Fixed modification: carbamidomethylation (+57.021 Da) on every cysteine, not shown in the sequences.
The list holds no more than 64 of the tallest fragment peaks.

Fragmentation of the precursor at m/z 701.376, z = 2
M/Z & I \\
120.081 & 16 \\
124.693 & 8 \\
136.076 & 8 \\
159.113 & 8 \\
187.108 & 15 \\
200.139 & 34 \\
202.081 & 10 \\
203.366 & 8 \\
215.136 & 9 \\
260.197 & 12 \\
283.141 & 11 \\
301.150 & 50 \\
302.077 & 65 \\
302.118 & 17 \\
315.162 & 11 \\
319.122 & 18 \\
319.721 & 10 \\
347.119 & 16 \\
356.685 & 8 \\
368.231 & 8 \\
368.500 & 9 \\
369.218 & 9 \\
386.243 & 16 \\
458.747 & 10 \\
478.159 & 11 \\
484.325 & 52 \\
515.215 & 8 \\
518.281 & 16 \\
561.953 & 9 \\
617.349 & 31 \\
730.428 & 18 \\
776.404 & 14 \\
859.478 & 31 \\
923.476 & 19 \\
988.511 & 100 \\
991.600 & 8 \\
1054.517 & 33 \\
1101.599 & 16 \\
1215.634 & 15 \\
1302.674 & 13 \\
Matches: {"VSNIEEIVEELK": "near certain, 99%"}
Chemical formula: C61H104N14O23 | Intensity explained: 44% | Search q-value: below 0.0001 | Measured neutral mass: 1400.737 Da | Order not fixed by the main ion series: L11-K12
What each peak is: 260.197 is y_2+, 518.281 is y_4+, 617.349 is y_5+, 730.428 is y_6+, 859.478 is y_7+, 988.511 is y_8+, 1101.599 is y_9+, 1215.634 is y_10+, 1302.674 is y_11+, 187.108 is b_2+, 301.150 is b_3+, 283.141 is b_3-H2O+, 159.113 is a_2+, 202.081 is internal-SN
Probable second peptide in the scan: CWMFAALNTMR [z=2] - 347.119 is b_2+, 478.159 is b_3+, 776.404 is y_7+, 923.476 is y_8+, 1054.517 is y_9+

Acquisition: Experimental condition: organism: Liquorilactobacillus hordei; strain: TMW 1.1822; material: whole culture cells; treatment: none (single culture); time: 10 hour; medium: water kefir medium. Digestion enzyme: trypsin. Fragmentation: HCD; instrument: Q Exactive HF.